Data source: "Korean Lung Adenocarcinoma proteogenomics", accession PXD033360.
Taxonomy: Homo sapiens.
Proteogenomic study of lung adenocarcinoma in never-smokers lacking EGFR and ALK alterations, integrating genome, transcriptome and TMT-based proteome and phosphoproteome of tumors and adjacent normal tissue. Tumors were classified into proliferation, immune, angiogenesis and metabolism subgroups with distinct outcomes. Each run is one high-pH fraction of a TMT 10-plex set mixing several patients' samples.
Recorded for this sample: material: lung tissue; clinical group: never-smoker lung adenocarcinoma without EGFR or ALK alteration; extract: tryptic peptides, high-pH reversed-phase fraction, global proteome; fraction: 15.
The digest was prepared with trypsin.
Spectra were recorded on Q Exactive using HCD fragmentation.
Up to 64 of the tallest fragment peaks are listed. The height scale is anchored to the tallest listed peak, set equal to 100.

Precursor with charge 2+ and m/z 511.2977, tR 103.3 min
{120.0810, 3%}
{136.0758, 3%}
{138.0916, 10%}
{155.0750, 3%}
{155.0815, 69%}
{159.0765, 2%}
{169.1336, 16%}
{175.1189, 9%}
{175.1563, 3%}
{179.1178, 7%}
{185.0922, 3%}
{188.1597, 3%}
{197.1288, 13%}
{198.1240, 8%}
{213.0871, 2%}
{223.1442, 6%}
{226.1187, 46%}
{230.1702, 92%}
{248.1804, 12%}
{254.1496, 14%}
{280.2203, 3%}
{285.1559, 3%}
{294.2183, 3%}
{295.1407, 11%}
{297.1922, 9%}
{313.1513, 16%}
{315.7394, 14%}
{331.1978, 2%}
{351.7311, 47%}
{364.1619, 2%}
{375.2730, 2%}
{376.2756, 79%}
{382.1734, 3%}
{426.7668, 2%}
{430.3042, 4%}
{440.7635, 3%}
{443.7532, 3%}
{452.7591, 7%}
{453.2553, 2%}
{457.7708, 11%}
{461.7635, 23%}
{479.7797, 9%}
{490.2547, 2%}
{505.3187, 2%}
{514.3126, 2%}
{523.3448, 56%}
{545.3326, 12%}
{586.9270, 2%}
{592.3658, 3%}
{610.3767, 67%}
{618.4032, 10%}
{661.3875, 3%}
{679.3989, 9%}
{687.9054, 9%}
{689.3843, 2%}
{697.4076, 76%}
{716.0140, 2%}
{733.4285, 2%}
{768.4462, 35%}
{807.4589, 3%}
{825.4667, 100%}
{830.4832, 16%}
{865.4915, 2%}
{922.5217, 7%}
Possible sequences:
  VPGASSFK[TMT6plex] | 99%
PTMs: a TMT 6/10/11-plex tag on K8
Formula: C44[13C]4H77N10[15N]O13
Calculated mass: 1020.5807 Da
Error: +0.2 ppm
Bond coverage: 7 of 7
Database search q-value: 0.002
From protein: Protein PML (PML, P29590)
Organism: Homo sapiens
Measured neutral mass: 1020.581 Da
Stretches of unproven order: none
Peak labels: 376.2756 (y1), 523.3448 (y2), 610.3767 (y3), 697.4076 (y4), 768.4462 (y5), 825.4667 (y6), 922.5217 (y7), 461.7635 (y7++), 197.1288 (b2), 254.1496 (b3), 592.3658 (y3-H2O), 679.3989 (y4-H2O), 807.4589 (y6-H2O), 452.7591 (y7-H2O++), 453.2553 (y7-NH3++), 179.1178 (b2-H2O), 169.1336 (a2), 155.0815 (PG internal), 159.0765 (AS internal), 226.1187 (PGA internal), 313.1513 (PGAS internal), 120.0810 (imm. F), 230.1702 (intact tag)